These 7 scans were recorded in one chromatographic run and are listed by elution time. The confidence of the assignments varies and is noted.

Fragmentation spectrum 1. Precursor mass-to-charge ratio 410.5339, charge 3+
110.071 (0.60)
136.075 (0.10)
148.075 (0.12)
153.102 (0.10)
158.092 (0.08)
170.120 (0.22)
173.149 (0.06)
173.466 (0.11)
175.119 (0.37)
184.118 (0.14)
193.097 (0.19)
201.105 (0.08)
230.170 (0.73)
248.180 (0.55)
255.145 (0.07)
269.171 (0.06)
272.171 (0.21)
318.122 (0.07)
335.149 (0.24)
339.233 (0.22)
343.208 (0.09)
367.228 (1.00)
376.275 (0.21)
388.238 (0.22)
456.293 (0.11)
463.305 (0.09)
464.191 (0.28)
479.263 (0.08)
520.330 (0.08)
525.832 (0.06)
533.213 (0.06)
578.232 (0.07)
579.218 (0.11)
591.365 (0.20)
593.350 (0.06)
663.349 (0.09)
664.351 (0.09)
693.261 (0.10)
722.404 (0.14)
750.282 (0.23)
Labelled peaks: 175.12 y(1) +R, 335.15 y(2) +C(+57.02), 464.19 y(3) +E, 579.22 y(4) +N(+0.98), 693.26 y(5) +N, 750.28 y(6) +G, 367.23 b(1) +(+229.16)-H, 184.12 b(1)++, 269.17 b(3)++ +IG, 158.09 y(1)-NH3, 318.12 y(2)-NH3, 339.23 a(1), 110.07 imm. H, 230.17 tag ion
Candidate sequences:
1. (+229.16)-HIGNN(+0.98)EC(+57.02)R (moderate, 70%)
2. (+229.16)-HIGN(+0.98)NEC(+57.02)R (very low, 30%)
Too few site-determining ions to place the modification firmly.

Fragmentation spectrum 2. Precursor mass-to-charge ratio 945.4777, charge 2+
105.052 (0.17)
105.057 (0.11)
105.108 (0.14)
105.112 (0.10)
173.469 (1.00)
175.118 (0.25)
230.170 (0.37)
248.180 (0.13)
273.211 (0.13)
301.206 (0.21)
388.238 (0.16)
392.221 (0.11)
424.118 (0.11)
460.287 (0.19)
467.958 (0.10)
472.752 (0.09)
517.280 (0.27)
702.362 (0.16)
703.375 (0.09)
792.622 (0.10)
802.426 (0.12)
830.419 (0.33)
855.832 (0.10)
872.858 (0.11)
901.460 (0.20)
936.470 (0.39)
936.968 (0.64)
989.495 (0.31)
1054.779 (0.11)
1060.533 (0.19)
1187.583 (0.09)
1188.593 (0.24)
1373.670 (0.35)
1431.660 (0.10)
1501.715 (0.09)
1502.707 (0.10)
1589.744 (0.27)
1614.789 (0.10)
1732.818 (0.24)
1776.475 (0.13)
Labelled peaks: 175.12 y(1) +R, 460.29 y(4) +ALT, 703.38 y(6) +NE, 989.50 y(9) +GTQ, 1060.53 y(10) +A, 1188.59 y(11) +Q, 1373.67 y(13) +GQ, 1502.71 y(14) +E, 1589.74 y(15) +S, 301.21 b(1) +(+229.16)-A, 388.24 b(2) +S, 517.28 b(3) +E, 702.36 b(5) +GQ, 830.42 b(6) +Q, 901.46 b(7) +A, 1187.58 b(10) +GTQ, 1501.72 b(13) +NEA, 1614.79 b(14) +L, 273.21 a(1), 802.43 a(6), 936.47 prec-H2O++, 936.97 prec-NH3++, 230.17 tag ion
Candidate sequences:
1. (+229.16)-ASEGQQAGTQNEALTR (very high, 99%)

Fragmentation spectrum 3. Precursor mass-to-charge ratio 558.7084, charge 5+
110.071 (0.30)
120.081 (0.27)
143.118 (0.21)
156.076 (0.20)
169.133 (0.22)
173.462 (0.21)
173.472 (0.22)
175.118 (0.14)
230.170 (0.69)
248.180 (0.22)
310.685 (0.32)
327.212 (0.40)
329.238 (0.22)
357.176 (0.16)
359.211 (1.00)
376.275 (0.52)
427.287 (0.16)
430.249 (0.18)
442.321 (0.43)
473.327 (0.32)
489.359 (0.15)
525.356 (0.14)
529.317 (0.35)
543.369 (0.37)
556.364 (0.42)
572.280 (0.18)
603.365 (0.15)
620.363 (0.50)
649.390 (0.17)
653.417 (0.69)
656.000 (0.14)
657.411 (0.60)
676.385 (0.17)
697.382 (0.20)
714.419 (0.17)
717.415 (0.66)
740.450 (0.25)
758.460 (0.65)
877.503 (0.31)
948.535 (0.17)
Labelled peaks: 376.28 y(1) +K(+229.16), 620.36 y(3) +PM(+15.99), 310.69 y(3)++, 717.42 y(4) +P, 359.21 y(4)++, 329.24 b(1) +(+229.16)-V, 442.32 b(2) +I, 543.37 b(3) +T, 657.41 b(4) +N, 758.46 b(5) +T, 556.36 y(3)-CH4SO, 653.42 y(4)-CH4SO, 327.21 y(4)-CH4SO++, 525.36 b(3)-H2O, 740.45 b(5)-H2O, 714.42 internal C(+57.02)K(+229.16)PV, 230.17 tag ion
Candidate sequences:
1. (+229.16)-VITNTLDENEC(+57.02)K(+229.16)PVPPM(+15.99)K(+229.16) isolated at M+1 (high, 85%)
2. something else (very low, 15%)

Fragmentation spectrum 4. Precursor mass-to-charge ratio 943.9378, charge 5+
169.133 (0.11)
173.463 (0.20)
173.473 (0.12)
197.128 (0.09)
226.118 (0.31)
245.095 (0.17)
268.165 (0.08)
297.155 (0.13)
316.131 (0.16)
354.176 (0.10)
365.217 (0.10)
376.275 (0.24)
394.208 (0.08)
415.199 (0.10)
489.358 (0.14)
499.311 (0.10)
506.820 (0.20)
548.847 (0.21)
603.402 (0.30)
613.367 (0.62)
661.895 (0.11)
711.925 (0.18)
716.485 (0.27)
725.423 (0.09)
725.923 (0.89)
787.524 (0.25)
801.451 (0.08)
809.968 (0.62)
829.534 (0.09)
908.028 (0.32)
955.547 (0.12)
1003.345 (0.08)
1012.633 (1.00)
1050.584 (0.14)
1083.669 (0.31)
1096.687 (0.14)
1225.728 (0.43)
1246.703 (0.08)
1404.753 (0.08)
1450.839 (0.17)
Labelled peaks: 376.28 y(1) +K(+229.16), 489.36 y(2) +L, 603.40 y(3) +N, 716.49 y(4) +L, 787.52 y(5) +A, 1012.63 y(7) +PQ, 506.82 y(7)++, 1083.67 y(8) +A, 829.53 b(3) +(+229.16)-NK(+229.16)Q, 499.31 b(5)++ +PA, 1096.69 b(6) +V, 548.85 b(6)++, 1225.73 b(7) +E, 613.37 b(7)++, 661.90 b(8)++ +P, 1450.84 b(9) +Q, 725.92 b(9)++, 809.97 b(11)++ +PA, 908.03 b(13)++ +PV, 955.55 b(23)+++, 801.45 b(11)-NH3++, 169.13 internal PV-CO, 197.13 internal PV, 226.12 internal QP, 245.10 internal PM(+15.99), 268.17 internal PAV, 297.16 internal QPA, 316.13 internal PM(+15.99)A, 354.18 internal PQQ, 365.22 internal PAPV, 394.21 internal PQPA, 415.20 internal PM(+15.99)AV
Candidate sequences:
1. (+229.16)-NK(+229.16)QPAVEPQPAPVPVAPAVHHQIPQQPM(+15.99)AVAPQALNLK(+229.16) isolated at M+1 (high, 85%)
2. something else (very low, 15%)

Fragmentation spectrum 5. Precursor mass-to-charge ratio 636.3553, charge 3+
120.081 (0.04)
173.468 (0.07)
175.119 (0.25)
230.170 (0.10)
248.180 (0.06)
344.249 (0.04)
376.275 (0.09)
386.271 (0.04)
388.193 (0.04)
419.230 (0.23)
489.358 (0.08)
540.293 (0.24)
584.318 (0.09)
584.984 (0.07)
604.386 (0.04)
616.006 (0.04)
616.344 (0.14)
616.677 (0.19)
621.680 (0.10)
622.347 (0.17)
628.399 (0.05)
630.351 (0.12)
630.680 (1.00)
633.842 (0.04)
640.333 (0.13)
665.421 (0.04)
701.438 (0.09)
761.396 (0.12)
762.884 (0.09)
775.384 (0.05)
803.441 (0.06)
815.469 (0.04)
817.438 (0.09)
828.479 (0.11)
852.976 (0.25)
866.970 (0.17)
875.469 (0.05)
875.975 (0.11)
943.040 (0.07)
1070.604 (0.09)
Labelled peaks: no ion series assigned
Candidate sequences: no confident match

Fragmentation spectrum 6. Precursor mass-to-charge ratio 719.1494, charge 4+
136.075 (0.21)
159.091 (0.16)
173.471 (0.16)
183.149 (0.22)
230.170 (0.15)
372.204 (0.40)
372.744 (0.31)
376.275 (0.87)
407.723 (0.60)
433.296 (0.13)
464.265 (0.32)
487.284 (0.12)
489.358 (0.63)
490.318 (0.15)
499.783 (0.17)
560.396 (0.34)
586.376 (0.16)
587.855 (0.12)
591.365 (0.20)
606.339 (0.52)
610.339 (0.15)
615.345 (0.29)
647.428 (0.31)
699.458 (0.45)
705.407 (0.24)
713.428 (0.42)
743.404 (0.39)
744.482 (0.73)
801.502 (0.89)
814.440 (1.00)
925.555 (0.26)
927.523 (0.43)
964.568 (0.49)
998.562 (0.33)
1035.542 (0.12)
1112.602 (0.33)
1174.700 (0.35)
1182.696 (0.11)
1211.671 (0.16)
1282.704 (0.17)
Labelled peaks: 376.28 y(1) +K(+229.16), 489.36 y(2) +I, 560.40 y(3) +A, 647.43 y(4) +S, 744.48 y(5) +P, 372.74 y(5)++, 801.50 y(6) +G, 964.57 y(7) +Y, 1174.70 y(9) +PI, 587.86 y(9)++, 487.28 b(2) +(+229.16)-WA, 615.35 b(3) +Q, 743.40 b(4) +Q, 814.44 b(5) +A, 927.52 b(6) +L, 998.56 b(7) +A, 1112.60 b(8) +N, 1211.67 b(9) +V, 1282.70 b(10) +A, 136.08 imm. Y, 159.09 imm. W, 230.17 tag ion
Candidate sequences:
1. (+229.16)-WAQQALANVAGTQEPIYGPSAIK(+229.16) isolated at M+2 (very high, 98%)

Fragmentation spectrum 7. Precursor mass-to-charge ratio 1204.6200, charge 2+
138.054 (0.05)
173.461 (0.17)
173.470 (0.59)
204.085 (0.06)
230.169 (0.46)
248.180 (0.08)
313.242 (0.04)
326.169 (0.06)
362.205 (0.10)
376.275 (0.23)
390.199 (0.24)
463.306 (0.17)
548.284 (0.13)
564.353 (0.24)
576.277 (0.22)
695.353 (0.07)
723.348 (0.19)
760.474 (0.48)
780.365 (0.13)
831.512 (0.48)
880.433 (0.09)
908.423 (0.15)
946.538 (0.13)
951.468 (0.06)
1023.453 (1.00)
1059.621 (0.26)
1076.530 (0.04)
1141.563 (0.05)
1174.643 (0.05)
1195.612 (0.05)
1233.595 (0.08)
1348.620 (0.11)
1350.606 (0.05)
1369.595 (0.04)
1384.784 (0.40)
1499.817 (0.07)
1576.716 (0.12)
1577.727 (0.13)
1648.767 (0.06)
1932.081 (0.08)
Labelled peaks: 376.28 y(1) +K(+229.16), 463.31 y(2) +S, 564.35 y(3) +T, 760.47 y(5) +PV, 831.51 y(6) +A, 946.54 y(7) +D, 1059.62 y(8) +L, 1174.64 y(9) +D, 1384.78 y(11) +PL, 1499.82 y(12) +D, 390.20 b(1) +(+229.16)-C(+57.02), 576.28 b(2) +W, 723.35 b(3) +F, 780.37 b(4) +G, 908.42 b(5) +Q, 1023.45 b(6) +D, 1233.60 b(8) +PL, 1348.62 b(9) +D, 1576.72 b(11) +LD, 362.21 a(1), 548.28 a(2), 695.35 a(3), 880.43 a(5), 1195.61 prec-NH3++, 326.17 internal DPL, 230.17 tag ion, 1577.73 b(11) isotope
Candidate sequences:
1. (+229.16)-C(+57.02)WFGQDPLDLDAPVTSK(+229.16) isolated at M+1 (very high, 99%)

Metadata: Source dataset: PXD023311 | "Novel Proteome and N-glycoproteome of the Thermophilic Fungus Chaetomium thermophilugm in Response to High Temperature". The sample under study is from Thermochaetoides thermophila. Conditions of this sample: strain: CGMCC 3.17990; material: mycelium; medium: CCM medium; time: 3 days growth; temperature: 30, 50 and 55 °C mixed in one TMT set; fraction: 1. The proteins were cleaved with trypsin. Acquisition: HCD on Q Exactive Plus.